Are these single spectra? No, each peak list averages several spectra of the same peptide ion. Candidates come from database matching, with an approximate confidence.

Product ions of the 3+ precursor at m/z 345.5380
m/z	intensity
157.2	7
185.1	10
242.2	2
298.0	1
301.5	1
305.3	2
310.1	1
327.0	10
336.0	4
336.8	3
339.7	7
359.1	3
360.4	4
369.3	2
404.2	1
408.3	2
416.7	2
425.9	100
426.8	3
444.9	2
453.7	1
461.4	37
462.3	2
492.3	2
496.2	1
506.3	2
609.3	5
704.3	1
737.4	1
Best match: LALQLHPDK (near certain)
Modified residues: none
Formula: C47H79N13O13
Matched intensity: 79%
Stretches of unproven order: L3-Q4, P7-K9
Peaks accounted for:
ion	m/z
a2+	157.2
b2+	185.1
prec-H2O+++	339.7
y3+	359.1
y7-H2O++	416.7
y7++	425.9
y8++	461.4
y4+	496.2
y5+	609.3

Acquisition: The sample originates from Schizosaccharomyces pombe. The method of fragmentation was CID. Low-resolution MS/MS; allow 0.5 m/z on fragment masses.